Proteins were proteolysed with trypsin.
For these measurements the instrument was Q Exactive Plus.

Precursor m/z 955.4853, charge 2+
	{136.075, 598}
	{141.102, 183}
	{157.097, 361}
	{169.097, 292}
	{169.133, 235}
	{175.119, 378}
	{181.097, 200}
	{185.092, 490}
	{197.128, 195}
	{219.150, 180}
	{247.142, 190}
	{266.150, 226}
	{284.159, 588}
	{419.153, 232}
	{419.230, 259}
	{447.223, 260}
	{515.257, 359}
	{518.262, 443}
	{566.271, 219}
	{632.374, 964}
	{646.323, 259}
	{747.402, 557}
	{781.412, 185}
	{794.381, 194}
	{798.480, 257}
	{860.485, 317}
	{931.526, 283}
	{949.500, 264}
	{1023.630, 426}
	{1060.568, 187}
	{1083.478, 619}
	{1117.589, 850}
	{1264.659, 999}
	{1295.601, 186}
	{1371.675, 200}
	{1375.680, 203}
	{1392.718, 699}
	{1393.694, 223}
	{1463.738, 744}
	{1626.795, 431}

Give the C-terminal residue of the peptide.
That is arginine (R).

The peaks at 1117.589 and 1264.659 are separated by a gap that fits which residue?
Gap 147.070: phenylalanine (F), residue mass 147.068.

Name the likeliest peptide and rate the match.
SPVYAQFGEALN[+0.9840]GLSSIR
How sure: high

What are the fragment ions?
1264.659 y12
632.374 y6
1117.589 y11
1463.738 y14
1392.718 y13
136.075 immonium Y
284.159 b3
747.402 y7
185.092 b2
518.262 b5
1626.795 y15
175.119 y1
157.097 a2
860.485 y8
931.526 y9
447.223 b4
646.323 b6
419.230 a4
169.133 int(PV-CO)
266.150 b3-H2O
1375.680 y13-NH3
197.128 int(PV)
1060.568 y10

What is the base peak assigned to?
mz=1264.659; ion=y12; description=the last 12 residues (FGEALNGLSSIR), charge 1+

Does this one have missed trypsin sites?
No missed sites.

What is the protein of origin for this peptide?
ABC transporter C family member 1 (ABCC1, Q9C8G9), residues 1088 to 1105; it is shared, with other genes numbering 1.

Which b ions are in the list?
b2, b3, b4, b5 and b6.